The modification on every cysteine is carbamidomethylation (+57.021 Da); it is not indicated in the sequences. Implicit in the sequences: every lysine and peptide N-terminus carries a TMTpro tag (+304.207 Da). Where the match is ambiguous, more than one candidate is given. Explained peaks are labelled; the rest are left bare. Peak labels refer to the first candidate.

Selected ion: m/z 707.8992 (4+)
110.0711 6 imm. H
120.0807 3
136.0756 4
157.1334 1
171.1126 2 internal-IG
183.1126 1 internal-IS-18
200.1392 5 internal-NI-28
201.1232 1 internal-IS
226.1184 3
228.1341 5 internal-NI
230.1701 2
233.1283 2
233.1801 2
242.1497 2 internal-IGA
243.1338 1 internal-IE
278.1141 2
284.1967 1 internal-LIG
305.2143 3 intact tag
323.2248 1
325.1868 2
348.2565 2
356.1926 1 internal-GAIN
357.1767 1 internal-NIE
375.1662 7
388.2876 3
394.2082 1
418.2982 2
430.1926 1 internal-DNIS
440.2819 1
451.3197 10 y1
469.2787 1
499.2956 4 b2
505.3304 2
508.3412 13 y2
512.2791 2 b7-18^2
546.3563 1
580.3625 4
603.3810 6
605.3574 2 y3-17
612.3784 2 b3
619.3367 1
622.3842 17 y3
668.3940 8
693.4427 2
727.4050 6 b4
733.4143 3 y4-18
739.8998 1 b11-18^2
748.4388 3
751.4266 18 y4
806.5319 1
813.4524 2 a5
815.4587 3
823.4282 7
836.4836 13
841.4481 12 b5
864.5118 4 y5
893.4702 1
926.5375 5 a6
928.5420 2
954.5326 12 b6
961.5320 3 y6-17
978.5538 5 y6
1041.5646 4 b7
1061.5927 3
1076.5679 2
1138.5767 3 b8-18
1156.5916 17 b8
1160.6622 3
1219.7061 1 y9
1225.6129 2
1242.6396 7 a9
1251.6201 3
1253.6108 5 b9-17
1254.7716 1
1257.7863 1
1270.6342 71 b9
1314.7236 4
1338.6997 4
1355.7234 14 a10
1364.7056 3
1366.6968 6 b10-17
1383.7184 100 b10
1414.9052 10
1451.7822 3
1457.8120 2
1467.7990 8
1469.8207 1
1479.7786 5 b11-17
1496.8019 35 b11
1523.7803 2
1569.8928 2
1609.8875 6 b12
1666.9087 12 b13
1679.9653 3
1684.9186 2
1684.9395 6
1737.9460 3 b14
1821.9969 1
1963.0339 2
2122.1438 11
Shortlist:
1. GHLDNISN[+0.9840]NLLIGAINIENGK: highly likely
Modified residues: deamidation on N8; Precursor error: -0.4 ppm; Intensity explained: 72%; Cleavages seen: 19 of 20; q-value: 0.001; Source protein: Aconitate hydratase, mitochondrial (Aco2, Q9ER34); Position in protein: 608-628

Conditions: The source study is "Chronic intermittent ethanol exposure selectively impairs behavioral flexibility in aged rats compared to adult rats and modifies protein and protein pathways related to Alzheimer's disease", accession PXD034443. Species of origin: Rattus norvegicus. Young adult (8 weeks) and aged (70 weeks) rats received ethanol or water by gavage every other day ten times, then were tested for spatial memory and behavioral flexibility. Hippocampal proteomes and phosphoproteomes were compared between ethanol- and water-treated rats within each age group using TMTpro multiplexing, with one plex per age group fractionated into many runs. The protease here was trypsin. Spectrometer: Q Exactive HF.